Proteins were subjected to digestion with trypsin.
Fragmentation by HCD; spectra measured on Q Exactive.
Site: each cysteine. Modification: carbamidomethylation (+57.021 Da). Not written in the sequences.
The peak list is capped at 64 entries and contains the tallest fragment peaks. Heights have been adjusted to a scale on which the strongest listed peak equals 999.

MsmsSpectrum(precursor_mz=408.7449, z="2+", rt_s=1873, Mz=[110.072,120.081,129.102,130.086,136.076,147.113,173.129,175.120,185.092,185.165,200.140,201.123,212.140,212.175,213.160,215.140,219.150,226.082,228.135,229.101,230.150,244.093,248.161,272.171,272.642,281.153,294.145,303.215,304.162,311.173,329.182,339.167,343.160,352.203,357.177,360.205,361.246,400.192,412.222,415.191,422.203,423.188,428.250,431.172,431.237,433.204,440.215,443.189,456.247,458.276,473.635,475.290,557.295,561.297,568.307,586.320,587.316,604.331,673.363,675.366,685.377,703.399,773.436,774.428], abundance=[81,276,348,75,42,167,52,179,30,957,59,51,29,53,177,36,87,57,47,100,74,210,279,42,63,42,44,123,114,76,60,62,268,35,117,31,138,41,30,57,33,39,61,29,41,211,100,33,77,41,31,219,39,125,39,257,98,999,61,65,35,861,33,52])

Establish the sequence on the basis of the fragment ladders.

Since the precursor at m/z 408.7449 has charge 2+, its neutral mass is 815.475 Da.

y ions: C-terminus first, starting mass water plus a proton (19.018):
y1 147.113: +128.095 = K
y2 248.161: +101.048 = T
y3 361.246: +113.085 = L/I
y4 475.290: +114.044 = N
y5 604.331: +129.041 = E
y6 703.399: +99.068 = V
Last y ion to MH+: 113.08 = L/I

b series (read from the N-terminus; start 1.007, a proton):
b2 213.160: +212.153 = a gap (could be L/I + V, in either order)
b4 456.247: +243.087 = a gap (could be D + Q, or E + N, or G + W, in either order)
Remaining mass between the last b ion and MH+ - H2O: 342.22 = unidentified residues

The match is IVENLTK (calculated mass 815.475 Da). Note that the steps do not separate L from I.

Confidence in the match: 98%
Annotated peaks: 129.102 y1-H2O; 130.086 y1-NH3; 147.113 y1; 185.165 a2; 200.140 int. NL-CO; 213.160 b2; 215.140 int. LT; 226.082 int. EN-H2O; 228.135 int. NL; 230.150 y2-H2O; 244.093 int. EN; 248.161 y2; 311.173 int. NLT-H2O; 329.182 int. NLT; 339.167 int. ENL-H2O; 343.160 int. VEN; 352.203 y6^2; 357.177 int. ENL; 361.246 y3; 428.250 a4; 456.247 b4; 475.290 y4; 586.320 y5-H2O; 604.331 y5; 703.399 y6